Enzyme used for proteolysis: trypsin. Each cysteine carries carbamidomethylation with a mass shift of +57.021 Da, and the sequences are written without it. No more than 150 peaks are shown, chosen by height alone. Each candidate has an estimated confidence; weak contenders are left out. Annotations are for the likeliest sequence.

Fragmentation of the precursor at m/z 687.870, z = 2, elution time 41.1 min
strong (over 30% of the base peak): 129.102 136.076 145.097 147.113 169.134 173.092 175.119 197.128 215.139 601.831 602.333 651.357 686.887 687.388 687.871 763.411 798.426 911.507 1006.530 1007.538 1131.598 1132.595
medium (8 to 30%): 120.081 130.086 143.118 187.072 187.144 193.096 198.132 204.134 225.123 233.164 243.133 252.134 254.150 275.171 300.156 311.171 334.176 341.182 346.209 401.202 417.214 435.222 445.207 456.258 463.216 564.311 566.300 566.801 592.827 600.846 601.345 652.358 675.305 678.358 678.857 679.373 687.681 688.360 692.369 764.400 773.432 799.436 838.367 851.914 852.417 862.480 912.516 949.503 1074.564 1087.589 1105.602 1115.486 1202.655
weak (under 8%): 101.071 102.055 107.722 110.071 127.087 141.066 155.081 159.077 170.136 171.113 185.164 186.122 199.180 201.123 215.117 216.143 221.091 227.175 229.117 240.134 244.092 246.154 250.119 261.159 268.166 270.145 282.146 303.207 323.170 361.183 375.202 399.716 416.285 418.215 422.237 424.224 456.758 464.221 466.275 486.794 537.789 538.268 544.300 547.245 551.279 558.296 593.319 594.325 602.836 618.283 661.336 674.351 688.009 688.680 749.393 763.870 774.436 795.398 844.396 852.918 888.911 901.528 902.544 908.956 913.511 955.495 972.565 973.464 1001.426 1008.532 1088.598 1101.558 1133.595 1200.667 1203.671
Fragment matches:
* 601.831 = y13++
* 129.102 = y1-H2O
* 173.092 = b2
* 602.333 = y13++ isotope
* 763.411 = y8
* 145.097 = a2
* 147.113 = y1
* 687.871 = precursor++
* 1105.602 = y12
* 1087.589 = y12-H2O
* 204.134 = y2
* 564.311 = y6
* 120.081 = F immonium
* 130.086 = y1-NH3
* 275.171 = y3
* 1202.655 = y13
* 346.209 = y4
* 692.369 = y7
* 252.134 = b3-H2O
* 592.827 = y13-H2O++
* 1088.598 = y12-H2O isotope
* 593.319 = y13-NH3++
* 602.836 = y13++ 2nd isotope
* 544.300 = y12-H2O++
* 155.081 = b2-H2O
* 270.145 = b3
* 186.122 = y2-H2O
* 101.071 = Q immonium
Putative peptide: ATPTGAIAQFAAAGK
Confidence in the match: almost certain
Chemical formula: C61H99N17O19
Bonds covered: 9 of 14
Likely interfering peptide: EIGYLFGQYKR, charge 2, m/z 687.37; its peaks: y1 175.119, b2 243.133, b3 300.156, b4 463.216, y3 466.275, y5 651.357, y6 798.426, y7 911.507, y9 1131.598